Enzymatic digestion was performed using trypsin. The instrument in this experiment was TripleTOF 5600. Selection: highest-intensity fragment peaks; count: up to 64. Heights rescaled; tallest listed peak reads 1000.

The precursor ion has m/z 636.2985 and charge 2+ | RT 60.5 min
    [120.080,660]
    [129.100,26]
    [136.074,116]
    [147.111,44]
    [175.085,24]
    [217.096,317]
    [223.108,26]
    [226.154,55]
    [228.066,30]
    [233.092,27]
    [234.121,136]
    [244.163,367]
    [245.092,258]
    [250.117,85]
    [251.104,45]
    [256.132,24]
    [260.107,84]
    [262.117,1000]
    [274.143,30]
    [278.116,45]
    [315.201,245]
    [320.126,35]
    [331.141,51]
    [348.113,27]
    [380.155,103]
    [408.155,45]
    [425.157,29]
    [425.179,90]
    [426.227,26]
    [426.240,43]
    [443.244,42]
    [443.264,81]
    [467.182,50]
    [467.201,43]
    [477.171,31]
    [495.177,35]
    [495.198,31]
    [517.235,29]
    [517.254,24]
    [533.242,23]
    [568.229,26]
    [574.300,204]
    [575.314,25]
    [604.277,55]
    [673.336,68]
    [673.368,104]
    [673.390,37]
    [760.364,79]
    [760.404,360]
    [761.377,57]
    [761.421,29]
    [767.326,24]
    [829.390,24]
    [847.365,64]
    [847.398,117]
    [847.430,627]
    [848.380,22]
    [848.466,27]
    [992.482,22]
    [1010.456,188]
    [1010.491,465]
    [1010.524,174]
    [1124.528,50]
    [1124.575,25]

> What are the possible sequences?
  FNYSSVMQAPK (0.99)

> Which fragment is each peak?
F immonium 120.080, y1-H2O 129.100, Y immonium 136.074, y1 147.111, int. YS-CO 223.108, y2-H2O 226.154, int. YS-H2O 233.092, a2 234.121, y2 244.163, b2-NH3 245.092, int. NY-CO 250.117, int. YS 251.104, int. SSV-H2O 256.132, int. MQ 260.107, b2 262.117, int. SSV 274.143, int. NY 278.116, y3 315.201, int. MQA 331.141, b3-NH3 408.155, b3 425.179, y4-NH3 426.227, y4 443.264, y5 574.300, y6 673.368, y7 760.404, y8 847.430, y9-H2O 992.482, y9 1010.491, y10 1124.528

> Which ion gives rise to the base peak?
The annotation at m/z 262.117 is b2, which stands for the first 2 residues (FN), charge 1+.